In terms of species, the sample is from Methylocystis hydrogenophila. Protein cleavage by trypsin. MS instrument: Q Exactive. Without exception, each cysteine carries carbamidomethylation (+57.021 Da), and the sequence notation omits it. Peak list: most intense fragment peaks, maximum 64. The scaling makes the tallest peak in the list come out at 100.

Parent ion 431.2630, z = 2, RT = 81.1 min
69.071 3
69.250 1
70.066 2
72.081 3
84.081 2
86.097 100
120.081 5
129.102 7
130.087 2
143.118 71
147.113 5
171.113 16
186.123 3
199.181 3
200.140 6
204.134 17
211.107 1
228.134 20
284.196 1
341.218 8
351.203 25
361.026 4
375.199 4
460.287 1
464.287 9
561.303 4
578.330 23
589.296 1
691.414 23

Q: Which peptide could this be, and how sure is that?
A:
- GLINIFGK (near certain, 99%)

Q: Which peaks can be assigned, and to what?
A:
| m/z | ion |
|---|---|
| 147.113 | y1 |
| 204.134 | y2 |
| 351.203 | y3 |
| 464.287 | y4 |
| 578.330 | y5 |
| 691.414 | y6 |
| 171.113 | b2 |
| 284.196 | b3 |
| 129.102 | y1-H2O |
| 130.087 | y1-NH3 |
| 186.123 | y2-H2O |
| 561.303 | y5-NH3 |
| 143.118 | a2 |
| 200.140 | int. IN-CO |
| 228.134 | int. IN |
| 341.218 | int. LIN |
| 84.081 | imm. K-NH3 |
| 86.097 | imm. L/I |
| 120.081 | imm. F |

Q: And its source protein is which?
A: Cell division ATP-binding protein FtsE (ftsE, A0A3G8MB94, Methylocystis rosea), residues 57 to 64.